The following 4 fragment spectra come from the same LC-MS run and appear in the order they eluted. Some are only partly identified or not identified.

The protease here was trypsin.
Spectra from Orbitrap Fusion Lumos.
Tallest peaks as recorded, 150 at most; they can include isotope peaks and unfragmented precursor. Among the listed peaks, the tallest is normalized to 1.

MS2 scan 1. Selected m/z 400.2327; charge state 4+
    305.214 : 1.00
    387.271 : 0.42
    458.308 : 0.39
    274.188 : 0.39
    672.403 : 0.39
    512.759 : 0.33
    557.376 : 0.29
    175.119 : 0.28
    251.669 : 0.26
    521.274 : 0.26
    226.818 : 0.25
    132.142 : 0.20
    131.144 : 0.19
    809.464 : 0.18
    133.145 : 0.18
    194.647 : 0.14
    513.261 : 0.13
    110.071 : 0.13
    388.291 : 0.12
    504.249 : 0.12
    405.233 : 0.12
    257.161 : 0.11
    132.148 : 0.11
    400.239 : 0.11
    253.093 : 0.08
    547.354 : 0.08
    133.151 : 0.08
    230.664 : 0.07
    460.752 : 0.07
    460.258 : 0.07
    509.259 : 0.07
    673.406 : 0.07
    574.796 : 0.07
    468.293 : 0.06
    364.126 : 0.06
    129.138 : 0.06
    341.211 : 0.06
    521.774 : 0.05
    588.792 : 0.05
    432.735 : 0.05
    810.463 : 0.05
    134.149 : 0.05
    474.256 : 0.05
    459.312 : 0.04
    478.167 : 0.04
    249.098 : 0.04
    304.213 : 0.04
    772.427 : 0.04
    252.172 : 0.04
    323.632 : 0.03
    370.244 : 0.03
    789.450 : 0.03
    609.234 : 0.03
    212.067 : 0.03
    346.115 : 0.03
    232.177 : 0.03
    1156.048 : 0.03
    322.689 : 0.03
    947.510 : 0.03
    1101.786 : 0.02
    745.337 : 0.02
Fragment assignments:
- immonium H, 110.071
- reporter, 129.138
- reporter, 131.144
- reporter, 132.142
- reporter, 132.148
- reporter, 133.145
- reporter, 133.151
- reporter, 134.149
- y1, 175.119
- HD internal, 253.093
- y2-NH3, 257.161
- y2, 274.188
- whole tag, 305.214
- b3-NH3++, 322.689
- y3-NH3, 370.244
- y3, 387.271
- y7++, 405.233
- y4, 458.308
- y4 isotope, 459.312
- y8-H2O++, 460.258
- y8-NH3++, 460.752
- b6-NH3++, 512.759
- b6-NH3++ isotope, 513.261
- b6++, 521.274
- b6++ isotope, 521.774
- b2, 547.354
- y5, 557.376
- y10-NH3++, 574.796
- y6, 672.403
- y6 isotope, 673.406
- b4-NH3, 772.427
- b4, 789.450
- y7, 809.464
- y7 isotope, 810.463
First choice: (tmtpro)-KNNQHDVAIVR (60%); or K(tmtpro)NNQHDVAIVR (40%)
Measured neutral mass: 1596.902 Da

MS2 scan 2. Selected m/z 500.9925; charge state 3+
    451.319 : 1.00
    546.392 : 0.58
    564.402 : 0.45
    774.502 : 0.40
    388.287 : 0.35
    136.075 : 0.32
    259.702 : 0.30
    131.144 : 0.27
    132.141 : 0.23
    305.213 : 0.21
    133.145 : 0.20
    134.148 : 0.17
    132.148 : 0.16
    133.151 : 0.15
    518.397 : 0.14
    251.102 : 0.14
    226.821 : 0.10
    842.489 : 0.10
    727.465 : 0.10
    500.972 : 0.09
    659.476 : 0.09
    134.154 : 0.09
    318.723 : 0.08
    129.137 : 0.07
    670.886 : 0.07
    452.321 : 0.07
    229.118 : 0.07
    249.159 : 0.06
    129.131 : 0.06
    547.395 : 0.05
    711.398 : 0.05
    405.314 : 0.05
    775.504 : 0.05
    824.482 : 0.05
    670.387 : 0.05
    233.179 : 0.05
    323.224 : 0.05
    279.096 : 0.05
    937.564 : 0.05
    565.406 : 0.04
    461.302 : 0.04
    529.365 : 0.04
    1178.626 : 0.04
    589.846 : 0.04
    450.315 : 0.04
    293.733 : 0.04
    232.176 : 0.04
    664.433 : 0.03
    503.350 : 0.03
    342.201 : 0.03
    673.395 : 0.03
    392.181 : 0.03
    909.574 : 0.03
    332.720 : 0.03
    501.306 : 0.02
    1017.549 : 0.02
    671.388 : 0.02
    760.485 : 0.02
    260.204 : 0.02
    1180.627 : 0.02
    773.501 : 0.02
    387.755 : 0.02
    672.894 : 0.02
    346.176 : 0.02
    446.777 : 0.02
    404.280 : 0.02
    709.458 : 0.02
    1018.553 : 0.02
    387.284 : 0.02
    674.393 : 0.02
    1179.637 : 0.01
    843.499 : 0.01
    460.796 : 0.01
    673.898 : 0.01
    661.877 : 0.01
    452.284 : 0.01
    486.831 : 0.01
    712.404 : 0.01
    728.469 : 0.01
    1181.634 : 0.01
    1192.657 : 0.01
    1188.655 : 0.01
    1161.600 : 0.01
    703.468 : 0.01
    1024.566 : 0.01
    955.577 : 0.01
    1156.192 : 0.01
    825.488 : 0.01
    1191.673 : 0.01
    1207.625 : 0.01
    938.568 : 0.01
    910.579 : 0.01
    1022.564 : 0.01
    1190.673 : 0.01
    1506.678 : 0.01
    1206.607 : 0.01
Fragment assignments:
- reporter, 129.131
- reporter, 129.137
- reporter, 131.144
- reporter, 132.141
- reporter, 132.148
- reporter, 133.145
- reporter, 133.151
- reporter, 134.148
- reporter, 134.154
- immonium Y, 136.075
- LD internal, 229.118
- DY-CO internal, 251.102
- DY internal, 279.096
- whole tag, 305.213
- LLD internal, 342.201
- b4++, 387.755
- LDY internal, 392.181
- a1, 405.314
- y1, 451.319
- y1 isotope, 452.321
- a2, 518.397
- b2-NH3, 529.365
- b2, 546.392
- b2 isotope, 547.395
- y2, 564.402
- y2 isotope, 565.406
- b3, 659.476
- y3-H2O, 709.458
- y3, 727.465
- y3 isotope, 728.469
- b4, 774.502
- b4 isotope, 775.504
- y4-H2O, 824.482
- y4-H2O isotope, 825.488
- y4, 842.489
- y4 isotope, 843.499
- a5, 909.574
- a5 isotope, 910.579
- b5, 937.564
- b5 isotope, 938.568
- y5, 955.577
First choice: K(tmtpro)LLDYLK(tmtpro) (40%); or K(tmtpro)IIDYIK(tmtpro) (40%)
Measured neutral mass: 1499.956 Da

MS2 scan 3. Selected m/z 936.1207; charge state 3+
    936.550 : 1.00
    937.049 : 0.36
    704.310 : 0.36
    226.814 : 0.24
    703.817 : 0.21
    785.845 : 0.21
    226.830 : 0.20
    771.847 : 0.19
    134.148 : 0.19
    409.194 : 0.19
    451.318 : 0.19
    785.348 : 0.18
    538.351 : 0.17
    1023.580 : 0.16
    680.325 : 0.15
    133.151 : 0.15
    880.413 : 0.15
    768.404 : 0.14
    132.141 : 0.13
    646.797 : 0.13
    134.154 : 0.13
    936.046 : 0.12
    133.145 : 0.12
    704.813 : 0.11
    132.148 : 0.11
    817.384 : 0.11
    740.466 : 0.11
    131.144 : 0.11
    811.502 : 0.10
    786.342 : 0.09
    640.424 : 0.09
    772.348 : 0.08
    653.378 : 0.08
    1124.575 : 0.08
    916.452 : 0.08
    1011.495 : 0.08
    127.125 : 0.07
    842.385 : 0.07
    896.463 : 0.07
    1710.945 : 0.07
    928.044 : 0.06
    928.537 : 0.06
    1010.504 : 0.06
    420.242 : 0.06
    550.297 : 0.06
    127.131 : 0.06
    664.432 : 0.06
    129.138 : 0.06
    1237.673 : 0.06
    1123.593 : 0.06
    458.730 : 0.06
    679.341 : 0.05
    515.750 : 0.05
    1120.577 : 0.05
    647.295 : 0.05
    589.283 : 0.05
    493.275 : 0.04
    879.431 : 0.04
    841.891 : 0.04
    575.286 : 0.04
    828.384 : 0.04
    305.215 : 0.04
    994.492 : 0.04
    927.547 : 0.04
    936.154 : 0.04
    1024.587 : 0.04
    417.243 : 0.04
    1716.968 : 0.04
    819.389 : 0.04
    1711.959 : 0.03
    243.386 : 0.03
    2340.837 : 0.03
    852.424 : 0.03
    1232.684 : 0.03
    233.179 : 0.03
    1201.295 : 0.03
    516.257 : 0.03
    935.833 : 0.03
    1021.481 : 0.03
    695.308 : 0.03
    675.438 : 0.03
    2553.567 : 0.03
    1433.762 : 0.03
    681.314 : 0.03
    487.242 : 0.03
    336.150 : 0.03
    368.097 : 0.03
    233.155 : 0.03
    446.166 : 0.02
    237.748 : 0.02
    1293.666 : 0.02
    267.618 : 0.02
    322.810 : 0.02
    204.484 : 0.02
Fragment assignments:
- reporter, 127.125
- reporter, 127.131
- reporter, 129.138
- reporter, 131.144
- reporter, 132.141
- reporter, 132.148
- reporter, 133.145
- reporter, 133.151
- reporter, 134.148
- reporter, 134.154
- whole tag, 305.215
- b1, 420.242
- y1, 451.318
- y2, 538.351
- y3, 653.378
- b3, 680.325
- y4, 768.404
- b11++, 785.348
- b11++ isotope, 785.845
- b11++ 2nd isotope, 786.342
- b12++, 841.891
- b12++ isotope, 842.385
- y5-NH3, 879.431
- y5, 896.463
- y6, 1011.495
- y7, 1124.575
First choice: (tmtpro)-DMEH(ox)VGGFDNFILN(deam)QDDSK(tmtpro) (95%)
Modified residues: a TMTpro tag on the N-terminus, oxidation on H4, deamidation on N14 and a TMTpro tag on K19
Elemental formula: C109[13C]14H186N26[15N]4O42S
Backbone bonds with an ion: 10 of 18
Organism: Bdellovibrio bacteriovorus
Measured neutral mass: 2805.340 Da
Order not shown by the fragments: M2-E3, H4-F11

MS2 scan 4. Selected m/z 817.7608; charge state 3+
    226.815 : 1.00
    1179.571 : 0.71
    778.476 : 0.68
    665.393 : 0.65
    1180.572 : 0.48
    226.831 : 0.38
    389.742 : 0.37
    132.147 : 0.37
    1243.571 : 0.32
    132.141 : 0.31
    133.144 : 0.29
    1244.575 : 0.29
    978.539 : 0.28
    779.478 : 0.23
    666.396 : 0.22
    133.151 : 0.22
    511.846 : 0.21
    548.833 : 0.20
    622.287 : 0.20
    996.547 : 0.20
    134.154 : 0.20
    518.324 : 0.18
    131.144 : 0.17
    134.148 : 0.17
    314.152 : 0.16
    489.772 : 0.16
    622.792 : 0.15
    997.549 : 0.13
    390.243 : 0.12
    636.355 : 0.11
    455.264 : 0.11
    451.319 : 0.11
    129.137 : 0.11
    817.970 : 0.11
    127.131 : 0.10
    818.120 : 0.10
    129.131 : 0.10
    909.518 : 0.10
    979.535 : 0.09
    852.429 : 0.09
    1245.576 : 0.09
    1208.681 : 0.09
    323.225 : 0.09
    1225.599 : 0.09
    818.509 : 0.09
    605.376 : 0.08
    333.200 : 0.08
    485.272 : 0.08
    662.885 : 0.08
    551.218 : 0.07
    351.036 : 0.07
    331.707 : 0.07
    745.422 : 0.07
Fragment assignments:
- reporter, 127.131
- reporter, 129.131
- reporter, 129.137
- reporter, 131.144
- reporter, 132.141
- reporter, 132.147
- reporter, 133.144
- reporter, 133.151
- reporter, 134.148
- reporter, 134.154
- b3, 518.324
- y10++, 622.287
- y10++ isotope, 622.792
- b4, 665.393
- b4 isotope, 666.396
- b5, 778.476
- b5 isotope, 779.478
- y7-CH4SO, 852.429
- b6, 909.518
- b7-H2O, 978.539
- b7-H2O isotope, 979.535
- b7, 996.547
- b7 isotope, 997.549
- y10-CH4SO, 1179.571
- y10-CH4SO isotope, 1180.572
- y10, 1243.571
- y10 isotope, 1244.575
- y10 2nd isotope, 1245.576
First choice: (tmtpro)-GVGFLMSLVPETSQHQ(deam)LM(ox)R (50%); or (tmtpro)-GVGFLMSLVPETSQ(deam)HQLM(ox)R (35%)
Organism: Bdellovibrio bacteriovorus
Measured neutral mass: 2450.261 Da